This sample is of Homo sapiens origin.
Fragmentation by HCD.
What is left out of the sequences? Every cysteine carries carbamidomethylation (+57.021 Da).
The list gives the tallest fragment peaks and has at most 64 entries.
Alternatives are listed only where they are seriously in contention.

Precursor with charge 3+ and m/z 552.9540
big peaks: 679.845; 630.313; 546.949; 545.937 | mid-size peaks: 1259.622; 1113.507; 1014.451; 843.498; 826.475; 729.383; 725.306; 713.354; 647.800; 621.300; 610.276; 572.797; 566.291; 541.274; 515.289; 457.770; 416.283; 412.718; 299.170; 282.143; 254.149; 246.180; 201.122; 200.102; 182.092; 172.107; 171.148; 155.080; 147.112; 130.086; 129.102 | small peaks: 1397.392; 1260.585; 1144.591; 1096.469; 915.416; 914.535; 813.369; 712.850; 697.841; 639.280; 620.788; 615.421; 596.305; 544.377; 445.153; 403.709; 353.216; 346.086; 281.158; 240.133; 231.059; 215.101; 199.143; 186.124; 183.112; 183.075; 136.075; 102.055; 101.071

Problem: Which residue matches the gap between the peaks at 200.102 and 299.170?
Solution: Here the gap is 99.068, a match for valine (V) with its residue mass of 99.068.

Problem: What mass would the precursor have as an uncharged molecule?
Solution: The neutral mass is 1655.840 Da, from (m/z − 1.00728) × 3.

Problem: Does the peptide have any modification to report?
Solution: No, none.

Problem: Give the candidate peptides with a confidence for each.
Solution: QAVVDDDANNAKAVVK, 99%

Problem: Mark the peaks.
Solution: a1 101.071 | y1-H2O 129.102 | y1-NH3 130.086 | y1 147.112 | internal VV-CO 171.148 | a2 172.107 | b2-H2O 182.092 | b2-NH3 183.075 | internal VV 199.143 | b2 200.102 | internal VD 215.101 | internal DD 231.059 | y2 246.180 | b3-H2O 281.158 | b3-NH3 282.143 | b3 299.170 | internal DDD 346.086 | y4 416.283 | internal VDDD 445.153 | y9(2+) 457.770 | y10(2+) 515.289 | y5 544.377 | parent-H2O(3+) 546.949 | y11(2+) 572.797 | b6-H2O 610.276 | y6 615.421 | b12(2+) 621.300 | y12(2+) 630.313 | b13-H2O(2+) 647.800 | y13(2+) 679.845 | b14-NH3(2+) 697.841 | b7-H2O 725.306 | y14(2+) 729.383 | y8-NH3 826.475 | y8 843.498 | y9 914.535 | b11-NH3 1096.469 | y11 1144.591 | y12 1259.622

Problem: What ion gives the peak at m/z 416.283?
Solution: At m/z 416.283 the ion is y4, which denotes the last 4 residues (AVVK), charge 1+.

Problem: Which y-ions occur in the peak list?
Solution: y1, y2, y4, y5, y6, y8, y9, y10, y11, y12, y13 and y14.